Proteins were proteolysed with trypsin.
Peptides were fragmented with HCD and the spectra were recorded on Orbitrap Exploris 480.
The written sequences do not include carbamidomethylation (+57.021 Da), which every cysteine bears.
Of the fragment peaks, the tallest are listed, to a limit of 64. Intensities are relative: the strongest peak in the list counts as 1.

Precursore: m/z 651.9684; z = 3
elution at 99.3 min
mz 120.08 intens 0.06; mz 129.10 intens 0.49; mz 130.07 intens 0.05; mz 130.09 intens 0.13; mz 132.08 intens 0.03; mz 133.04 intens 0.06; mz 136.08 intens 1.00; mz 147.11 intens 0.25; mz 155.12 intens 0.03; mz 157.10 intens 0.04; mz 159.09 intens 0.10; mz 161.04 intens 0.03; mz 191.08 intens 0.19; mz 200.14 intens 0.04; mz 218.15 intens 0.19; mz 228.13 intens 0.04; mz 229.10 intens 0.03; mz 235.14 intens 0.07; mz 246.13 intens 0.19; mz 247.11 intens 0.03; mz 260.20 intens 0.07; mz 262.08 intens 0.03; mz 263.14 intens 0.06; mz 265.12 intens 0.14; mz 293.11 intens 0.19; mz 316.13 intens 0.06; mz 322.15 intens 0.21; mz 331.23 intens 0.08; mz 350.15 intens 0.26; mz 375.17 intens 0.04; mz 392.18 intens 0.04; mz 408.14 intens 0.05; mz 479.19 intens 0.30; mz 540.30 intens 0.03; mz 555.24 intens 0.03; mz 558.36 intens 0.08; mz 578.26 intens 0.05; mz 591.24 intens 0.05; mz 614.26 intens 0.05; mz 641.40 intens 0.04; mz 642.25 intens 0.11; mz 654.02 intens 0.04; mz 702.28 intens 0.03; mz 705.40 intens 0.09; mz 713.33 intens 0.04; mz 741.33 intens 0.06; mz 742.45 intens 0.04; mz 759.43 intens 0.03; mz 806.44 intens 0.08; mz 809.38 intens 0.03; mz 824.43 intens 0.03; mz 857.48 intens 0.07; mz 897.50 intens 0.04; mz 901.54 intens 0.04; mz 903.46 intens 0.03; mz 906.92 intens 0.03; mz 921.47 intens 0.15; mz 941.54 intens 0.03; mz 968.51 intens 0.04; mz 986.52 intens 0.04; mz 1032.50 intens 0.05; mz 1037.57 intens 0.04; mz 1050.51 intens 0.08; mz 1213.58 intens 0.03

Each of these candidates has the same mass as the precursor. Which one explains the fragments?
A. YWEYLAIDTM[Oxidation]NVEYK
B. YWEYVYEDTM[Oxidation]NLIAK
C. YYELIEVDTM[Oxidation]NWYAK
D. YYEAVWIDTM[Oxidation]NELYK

B
How many b and y ions match? 4 for A, 13 for B, 2 for C and 1 for D.

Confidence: 99%
Assigned peaks:
immonium Y: 136.08
y1-18: 129.10
b3: 479.19
b2: 350.15
y1: 147.11
a2: 322.15
internal EY: 293.11
y2: 218.15
y8: 921.47
internal EY-28: 265.12
y1-17: 130.09
b4: 642.25
immonium W: 159.09
y6: 705.40
y9: 1050.51
y7: 806.44
y5: 558.36
y3: 331.23
internal YV-28: 235.14
y8-64: 857.48
b5: 741.33
internal YV: 263.14
internal WE: 316.13
y9-18: 1032.50
a4: 614.26
internal WEYV: 578.26
internal YED: 408.14
y7-64: 742.45
internal EYV: 392.18
a5: 713.33
y6-64: 641.40
y2-18: 200.14
y9-64: 986.52
internal M[Oxidation]NL: 375.17
internal NL: 228.13
internal EYVY: 555.24
y10: 1213.58
y8-18: 903.46
internal M[Oxidation]N: 262.08